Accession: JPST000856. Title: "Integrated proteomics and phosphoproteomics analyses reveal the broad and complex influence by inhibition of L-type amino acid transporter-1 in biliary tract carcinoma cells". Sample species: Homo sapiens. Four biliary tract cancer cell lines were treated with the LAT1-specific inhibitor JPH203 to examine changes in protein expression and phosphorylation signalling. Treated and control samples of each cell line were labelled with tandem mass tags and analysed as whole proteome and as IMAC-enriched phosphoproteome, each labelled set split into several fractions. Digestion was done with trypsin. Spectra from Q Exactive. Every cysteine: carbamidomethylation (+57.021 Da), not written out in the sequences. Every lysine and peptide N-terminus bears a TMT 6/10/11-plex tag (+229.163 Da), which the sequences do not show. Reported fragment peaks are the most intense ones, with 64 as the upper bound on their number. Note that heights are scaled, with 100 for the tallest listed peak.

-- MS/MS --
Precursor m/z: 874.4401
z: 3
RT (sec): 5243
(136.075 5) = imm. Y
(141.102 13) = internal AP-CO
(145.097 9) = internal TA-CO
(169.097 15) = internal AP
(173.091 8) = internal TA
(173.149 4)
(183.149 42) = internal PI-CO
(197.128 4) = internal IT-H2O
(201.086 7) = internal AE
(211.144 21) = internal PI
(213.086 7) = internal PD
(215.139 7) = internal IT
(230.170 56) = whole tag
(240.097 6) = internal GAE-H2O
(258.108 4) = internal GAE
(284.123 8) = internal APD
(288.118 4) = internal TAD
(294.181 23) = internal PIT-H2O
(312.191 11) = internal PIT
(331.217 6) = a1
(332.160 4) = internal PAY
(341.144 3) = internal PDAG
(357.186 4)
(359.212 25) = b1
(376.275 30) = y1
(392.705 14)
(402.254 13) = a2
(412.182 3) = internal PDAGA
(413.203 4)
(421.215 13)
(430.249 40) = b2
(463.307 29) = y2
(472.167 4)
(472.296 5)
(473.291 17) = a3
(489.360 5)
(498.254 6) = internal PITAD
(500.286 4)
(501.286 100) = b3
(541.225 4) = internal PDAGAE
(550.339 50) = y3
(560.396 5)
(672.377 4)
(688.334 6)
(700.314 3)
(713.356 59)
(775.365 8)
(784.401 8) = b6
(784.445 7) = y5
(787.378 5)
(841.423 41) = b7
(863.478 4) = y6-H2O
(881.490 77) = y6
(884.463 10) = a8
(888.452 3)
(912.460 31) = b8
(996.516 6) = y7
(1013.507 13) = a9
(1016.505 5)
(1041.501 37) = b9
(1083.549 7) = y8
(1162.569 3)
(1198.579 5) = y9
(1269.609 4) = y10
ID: EAAPDAGAEPITADSDPAYSSK
Est. probability: 0.99
PTMs: only the fixed ones
Elemental formula: C107[13C]8H179N25[15N]2O42
Error: +2.8 ppm
Explained intensity: 84%
Bonds covered: 16 of 21
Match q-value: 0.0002
Taxon: Homo sapiens
Neutral mass: 2620.298 Da
Residues the ladder does not order: P4-A6, P10-T12, A18-Y19